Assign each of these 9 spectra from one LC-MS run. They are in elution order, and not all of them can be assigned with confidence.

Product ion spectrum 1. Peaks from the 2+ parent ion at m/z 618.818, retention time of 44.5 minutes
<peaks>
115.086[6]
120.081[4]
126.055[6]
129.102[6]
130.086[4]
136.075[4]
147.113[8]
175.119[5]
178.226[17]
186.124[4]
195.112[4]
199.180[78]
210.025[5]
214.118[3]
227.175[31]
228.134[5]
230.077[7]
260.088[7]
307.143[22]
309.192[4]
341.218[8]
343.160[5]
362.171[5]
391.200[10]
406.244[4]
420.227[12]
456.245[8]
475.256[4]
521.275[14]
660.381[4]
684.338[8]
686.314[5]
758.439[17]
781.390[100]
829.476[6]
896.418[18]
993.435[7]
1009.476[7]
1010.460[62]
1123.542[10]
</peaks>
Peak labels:
y1-H2O 129.10
y1-NH3 130.09
imm. Y 136.08
y1 147.11
a2 199.18
b2 227.18
int LN 228.13
int NN(+0.98) 230.08
y2 307.14
b3 341.22
int LNN(+0.98) 343.16
int PYT 362.17
y6^2+ 391.20
y3 420.23
b4 456.25
int PYTL 475.26
y4 521.28
y5 684.34
y6 781.39
y7 896.42
y8-NH3 993.44
y8 1010.46
y9 1123.54
Candidates:
1. LLNN(+0.98)PYTLC(+57.02)K (high)
Matched intensity: 80%; Neutral mass: 1235.621 Da

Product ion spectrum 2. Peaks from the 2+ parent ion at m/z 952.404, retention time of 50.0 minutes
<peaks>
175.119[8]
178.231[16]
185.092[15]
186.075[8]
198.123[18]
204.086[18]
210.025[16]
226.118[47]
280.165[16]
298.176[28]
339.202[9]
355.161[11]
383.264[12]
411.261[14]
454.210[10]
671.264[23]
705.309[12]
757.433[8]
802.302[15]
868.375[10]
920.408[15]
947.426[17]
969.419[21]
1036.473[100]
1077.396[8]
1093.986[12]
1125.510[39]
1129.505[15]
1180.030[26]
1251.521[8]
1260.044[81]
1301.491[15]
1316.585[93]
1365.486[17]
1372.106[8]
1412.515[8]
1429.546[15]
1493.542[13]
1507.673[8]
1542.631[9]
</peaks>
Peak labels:
b2 185.09
b3-H2O 280.17
b3 298.18
a4 383.26
b4 411.26
y3 454.21
y5 671.26
y6 802.30
parent-CH4SO^2+ 920.41
y8 1077.40
y10-CH4SO 1301.49
y10 1365.49
y11-CH4SO 1429.55
y11 1493.54
y12-CH4SO 1542.63
Candidates:
1. PSLLQC(+57.02)QQM(+15.99)MGC(+57.02)C(+57.02)FK (fairly high)
Matched intensity: 27%; Neutral mass: 1902.793 Da

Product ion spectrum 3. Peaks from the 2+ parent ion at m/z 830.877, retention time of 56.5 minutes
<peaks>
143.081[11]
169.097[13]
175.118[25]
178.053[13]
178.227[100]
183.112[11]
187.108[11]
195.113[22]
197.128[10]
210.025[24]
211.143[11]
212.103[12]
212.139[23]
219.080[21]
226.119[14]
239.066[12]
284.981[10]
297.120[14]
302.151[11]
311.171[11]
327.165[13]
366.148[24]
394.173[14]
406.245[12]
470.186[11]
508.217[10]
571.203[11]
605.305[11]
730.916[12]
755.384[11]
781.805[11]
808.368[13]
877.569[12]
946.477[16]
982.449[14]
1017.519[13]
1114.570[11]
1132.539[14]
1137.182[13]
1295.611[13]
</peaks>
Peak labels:
b2 219.08
b3-CH4SO 302.15
b3 366.15
y9 946.48
y10 1017.52
y11 1132.54
y12 1295.61
Candidates:
1. M(+15.99)AFYDAN(+0.98)ADGQISIK (low)
2. M(+15.99)AFYDANADGQ(+0.98)ISIK (very low)
The doubt is over which residue is modified.
Neutral mass: 1659.739 Da

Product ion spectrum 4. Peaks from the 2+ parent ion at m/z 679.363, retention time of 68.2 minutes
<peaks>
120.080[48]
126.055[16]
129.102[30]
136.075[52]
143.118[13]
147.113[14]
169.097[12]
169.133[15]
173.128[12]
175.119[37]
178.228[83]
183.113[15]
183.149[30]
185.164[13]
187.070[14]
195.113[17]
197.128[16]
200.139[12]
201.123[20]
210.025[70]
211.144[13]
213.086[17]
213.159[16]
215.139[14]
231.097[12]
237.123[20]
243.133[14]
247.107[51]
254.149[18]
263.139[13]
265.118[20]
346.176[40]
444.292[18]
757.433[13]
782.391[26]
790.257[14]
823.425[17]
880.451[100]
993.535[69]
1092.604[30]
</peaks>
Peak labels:
imm. Y 136.08
int TV-CO 173.13
y1 175.12
int TV-H2O 183.11
int VL-CO 185.16
int EG 187.07
int TV 201.12
int VL 213.16
a2 237.12
b2-H2O 247.11
b2 265.12
b3-H2O 346.18
y4 444.29
y7 823.43
y8 880.45
y9 993.54
y10 1092.60
Candidates:
1. YTVLGSYEGLVR picked at isotope +1 (high)
Matched intensity: 51%; Neutral mass: 1356.711 Da (M+1 peak)

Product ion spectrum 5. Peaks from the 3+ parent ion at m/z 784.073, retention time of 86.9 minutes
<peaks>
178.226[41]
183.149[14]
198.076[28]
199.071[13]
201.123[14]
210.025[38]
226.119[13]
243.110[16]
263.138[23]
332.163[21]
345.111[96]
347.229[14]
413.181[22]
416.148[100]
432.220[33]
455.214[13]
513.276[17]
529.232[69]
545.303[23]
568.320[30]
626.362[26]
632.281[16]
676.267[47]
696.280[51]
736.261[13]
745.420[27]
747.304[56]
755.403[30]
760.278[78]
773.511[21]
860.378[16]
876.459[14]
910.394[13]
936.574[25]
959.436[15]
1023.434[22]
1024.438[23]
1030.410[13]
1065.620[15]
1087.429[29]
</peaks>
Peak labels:
y3 347.23
b4 513.28
b5 626.36
b6 755.40
y7 773.51
y8 936.57
y9 1065.62
Candidates:
1. VRQEIEC(+57.02)QNQEYSLLLSIK (fairly high)
Matched intensity: 12%; Neutral mass: 2349.197 Da

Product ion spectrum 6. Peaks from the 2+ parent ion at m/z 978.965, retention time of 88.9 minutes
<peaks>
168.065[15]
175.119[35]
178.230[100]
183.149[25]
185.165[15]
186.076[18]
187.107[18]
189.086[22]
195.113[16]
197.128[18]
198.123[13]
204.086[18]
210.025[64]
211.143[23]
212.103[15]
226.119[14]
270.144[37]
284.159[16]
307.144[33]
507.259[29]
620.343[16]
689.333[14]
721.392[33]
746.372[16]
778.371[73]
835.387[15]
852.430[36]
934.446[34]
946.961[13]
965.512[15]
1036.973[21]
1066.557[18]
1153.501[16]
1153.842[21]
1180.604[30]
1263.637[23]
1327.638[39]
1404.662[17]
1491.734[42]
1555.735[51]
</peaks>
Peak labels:
int SV 187.11
b2 189.09
int NP 212.10
b3-H2O 270.14
y2 307.14
y4 507.26
y5 620.34
y6 721.39
y13-CH4SO^2+ 746.37
y13^2+ 778.37
y14^2+ 835.39
y7 852.43
parent-CH4SO^2+ 946.96
y8 965.51
y9 1066.56
y10 1180.60
y11-CH4SO 1263.64
y11 1327.64
y13-CH4SO 1491.73
y13 1555.74
Candidates:
1. TSVNPMM(+15.99)NTLMTLSLC(+57.02)K (fairly high)
Matched intensity: 53%; Neutral mass: 1955.915 Da

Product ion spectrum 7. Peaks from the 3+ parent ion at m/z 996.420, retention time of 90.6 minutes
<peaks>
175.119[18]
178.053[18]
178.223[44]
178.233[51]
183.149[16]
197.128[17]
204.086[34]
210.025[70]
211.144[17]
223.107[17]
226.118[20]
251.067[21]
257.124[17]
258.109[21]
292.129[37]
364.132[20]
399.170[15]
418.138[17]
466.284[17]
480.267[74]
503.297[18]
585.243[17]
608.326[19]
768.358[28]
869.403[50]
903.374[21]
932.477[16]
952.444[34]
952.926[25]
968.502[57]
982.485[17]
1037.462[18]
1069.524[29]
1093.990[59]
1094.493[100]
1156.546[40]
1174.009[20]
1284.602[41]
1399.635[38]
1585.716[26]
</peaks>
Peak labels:
y1 175.12
int QP 226.12
int QE 258.11
int YQ 292.13
b3-H2O 364.13
int QEC(+57.02) 418.14
y4 480.27
y5 608.33
y6 768.36
y7 869.40
y8 982.49
y9 1069.52
y18^2+ 1093.99
y18^2+ isotope 1094.49
y10 1156.55
y19^2+ 1174.01
y11 1284.60
y12 1399.64
y13 1585.72
Candidates:
1. MSYQEC(+57.02)PWGNFWDQSSLTC(+57.02)QPAHR picked at isotope +2 (fairly high)
Matched intensity: 55%; Neutral mass: 2986.238 Da (M+2 peak)

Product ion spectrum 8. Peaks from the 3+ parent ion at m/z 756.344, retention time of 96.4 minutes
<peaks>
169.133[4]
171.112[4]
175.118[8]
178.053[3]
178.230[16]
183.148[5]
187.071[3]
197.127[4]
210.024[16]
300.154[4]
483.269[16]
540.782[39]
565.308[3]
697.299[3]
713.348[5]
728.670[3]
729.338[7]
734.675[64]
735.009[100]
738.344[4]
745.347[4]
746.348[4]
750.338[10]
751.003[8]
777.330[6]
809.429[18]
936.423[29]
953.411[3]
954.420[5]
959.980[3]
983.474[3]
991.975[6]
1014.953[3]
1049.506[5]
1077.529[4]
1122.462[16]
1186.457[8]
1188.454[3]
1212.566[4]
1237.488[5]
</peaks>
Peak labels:
y1 175.12
y8^2+ 483.27
y9^2+ 540.78
y5 565.31
y12-CH4SO^2+ 713.35
parent-CH4SO^3+ 734.68
parent-CH4SO^3+ isotope 735.01
y12^2+ 745.35
parent-NH3^3+ 750.34
b6 777.33
y7 809.43
b15^2+ 953.41
b9-CH4SO 1122.46
b9 1186.46
b10-CH4SO 1237.49
Candidates:
1. FGWRDDM(+15.99)FDDRPFGFVSR picked at isotope +1 (fairly high)
Matched intensity: 67%; Neutral mass: 2266.010 Da (M+1 peak)

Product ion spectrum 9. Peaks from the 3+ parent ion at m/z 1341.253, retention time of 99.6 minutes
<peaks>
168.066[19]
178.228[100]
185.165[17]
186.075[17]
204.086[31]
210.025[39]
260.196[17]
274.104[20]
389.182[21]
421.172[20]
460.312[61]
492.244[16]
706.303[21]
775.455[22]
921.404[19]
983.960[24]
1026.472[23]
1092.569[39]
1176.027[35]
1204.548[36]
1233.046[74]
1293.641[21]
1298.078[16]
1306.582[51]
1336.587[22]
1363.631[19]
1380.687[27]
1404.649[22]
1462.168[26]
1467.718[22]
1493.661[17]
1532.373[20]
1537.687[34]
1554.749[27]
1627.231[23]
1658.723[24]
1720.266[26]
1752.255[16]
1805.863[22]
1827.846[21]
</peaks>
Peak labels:
y2 260.20
int N(+0.98)SA 274.10
int N(+0.98)SAF 421.17
y4 460.31
b7 706.30
y7 775.46
y21^2+ 1026.47
y10 1092.57
y24^2+ 1176.03
y25^2+ 1204.55
y26^2+ 1233.05
y13 1293.64
y27-NH3^2+ 1298.08
y27^2+ 1306.58
y14 1380.69
y15 1467.72
y30^2+ 1493.66
y16 1554.75
y33^2+ 1658.72
y19 1827.85
Candidates:
1. VN(+0.98)SAFGEGWSNM(+15.99)LFGGPSDSHSGESSSGGSSTESLDSILK (medium)
Neutral mass: 4020.737 Da

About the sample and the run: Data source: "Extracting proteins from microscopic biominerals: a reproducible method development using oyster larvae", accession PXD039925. This sample is of Magallana hongkongensis origin. Recorded for this sample: material: larval shell; time: larva. The peptides come from proteins digested with trypsin. Instrument used: Orbitrap Fusion Lumos. Fragmentation used: HCD.